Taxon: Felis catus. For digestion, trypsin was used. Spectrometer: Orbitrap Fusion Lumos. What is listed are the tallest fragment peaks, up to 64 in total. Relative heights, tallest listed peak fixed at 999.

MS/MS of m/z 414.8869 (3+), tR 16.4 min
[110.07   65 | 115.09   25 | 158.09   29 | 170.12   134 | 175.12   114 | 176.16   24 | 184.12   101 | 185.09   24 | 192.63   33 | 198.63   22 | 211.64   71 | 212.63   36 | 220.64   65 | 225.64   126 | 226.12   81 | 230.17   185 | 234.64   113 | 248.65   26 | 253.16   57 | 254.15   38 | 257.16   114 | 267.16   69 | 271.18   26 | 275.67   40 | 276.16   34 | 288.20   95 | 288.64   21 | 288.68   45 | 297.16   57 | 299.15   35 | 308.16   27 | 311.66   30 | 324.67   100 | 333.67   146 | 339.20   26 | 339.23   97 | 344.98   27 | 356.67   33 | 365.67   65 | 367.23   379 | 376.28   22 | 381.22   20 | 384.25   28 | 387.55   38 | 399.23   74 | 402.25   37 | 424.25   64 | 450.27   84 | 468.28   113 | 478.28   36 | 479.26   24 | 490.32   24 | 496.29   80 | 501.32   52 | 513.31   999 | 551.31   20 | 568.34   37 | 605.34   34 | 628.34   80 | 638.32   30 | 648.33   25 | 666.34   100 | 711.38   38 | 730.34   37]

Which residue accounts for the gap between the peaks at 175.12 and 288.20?
The difference is 113.08, which corresponds to leucine or isoleucine (L/I), residue mass 113.08.

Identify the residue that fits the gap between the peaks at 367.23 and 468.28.
Subtraction gives 101.05, which matches the residue mass of threonine (T) (101.05).

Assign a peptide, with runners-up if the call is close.
[+229.1629]-HTM[+15.9949]DPQLR
Reliability: 0.99

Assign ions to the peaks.
y4	513.31
b1	367.23
whole tag	230.17
b2-H2O^2+	225.64
y4^2+	257.16
y1	175.12
b2^2+	234.64
b2	468.28
b1^2+	184.12
b4-CH4SO	666.34
a1	339.23
y2	288.20
b2-H2O	450.27
internal PQ	226.12
y5	628.34
y4-NH3	496.29
y3-NH3	399.23
imm. H	110.07
b4^2+	365.67
y6-CH4SO	711.38
b4	730.34
b3-H2O^2+	299.15
b4-H2O^2+	356.67
y1-NH3	158.09
b3^2+	308.16
y4-NH3^2+	248.65
y2-NH3	271.18
internal PQL	339.20
b3-CH4SO	551.31

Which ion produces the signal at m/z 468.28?
What appears at m/z 468.28 is b2, namely the first 2 residues (HT), charge 1+.

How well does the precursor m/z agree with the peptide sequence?
Compared with the calculated m/z (414.8869), the error amounts to -0.1 ppm.

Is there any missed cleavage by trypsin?
Zero missed sites.

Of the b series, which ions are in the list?
b1, b2, b3 and b4.